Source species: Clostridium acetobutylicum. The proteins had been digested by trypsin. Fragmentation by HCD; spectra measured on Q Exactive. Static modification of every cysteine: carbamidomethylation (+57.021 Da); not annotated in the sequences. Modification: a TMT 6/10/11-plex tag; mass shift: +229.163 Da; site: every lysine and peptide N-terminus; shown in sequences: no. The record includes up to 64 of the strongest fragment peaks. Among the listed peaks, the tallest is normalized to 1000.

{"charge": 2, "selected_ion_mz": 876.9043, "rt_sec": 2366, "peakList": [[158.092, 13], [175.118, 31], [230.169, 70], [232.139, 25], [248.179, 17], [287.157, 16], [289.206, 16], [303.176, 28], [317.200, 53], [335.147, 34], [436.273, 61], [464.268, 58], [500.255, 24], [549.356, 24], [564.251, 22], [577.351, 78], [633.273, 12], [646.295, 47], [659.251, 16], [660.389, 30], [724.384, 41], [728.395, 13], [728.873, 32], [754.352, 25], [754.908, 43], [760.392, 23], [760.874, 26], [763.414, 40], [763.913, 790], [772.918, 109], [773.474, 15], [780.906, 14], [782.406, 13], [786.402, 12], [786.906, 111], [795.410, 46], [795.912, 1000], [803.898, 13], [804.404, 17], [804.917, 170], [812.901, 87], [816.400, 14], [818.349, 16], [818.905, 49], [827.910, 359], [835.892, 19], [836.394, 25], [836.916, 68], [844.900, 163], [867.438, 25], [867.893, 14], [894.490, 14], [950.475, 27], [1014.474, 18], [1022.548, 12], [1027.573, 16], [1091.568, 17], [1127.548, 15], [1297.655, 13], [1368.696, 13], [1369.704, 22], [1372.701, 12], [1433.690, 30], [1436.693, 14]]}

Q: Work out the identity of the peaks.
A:
| m/z | ion |
|---|---|
| 175.12 | y1 +R |
| 232.14 | y2 +G |
| 303.18 | y3 +A |
| 564.25 | y5 +NM(ox) |
| 317.20 | b1 +S |
| 464.27 | b2 +F |
| 577.35 | b3 +L |
| 724.38 | b4 +M(ox) |
| 894.49 | b6 +LG |
| 1022.55 | b7 +Q |
| 158.09 | y1-NH3 |
| 500.26 | y5-CH4SO |
| 633.27 | y6-H3PO4 |
| 818.35 | y8-H3PO4 |
| 660.39 | b4-CH4SO |
| 773.47 | b5-CH4SO |
| 1091.57 | b8-H3PO4 |
| 289.21 | a1 |
| 436.27 | a2 |
| 549.36 | a3 |
| 827.91 | parent-H3PO4 2+ |
| 844.90 | parent-CH4SO 2+ |
| 867.89 | parent-H2O 2+ |
| 230.17 | whole tag |

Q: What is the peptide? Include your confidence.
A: SFLM(ox)LGQS(ph)NM(ox)AGR (confident, 99%)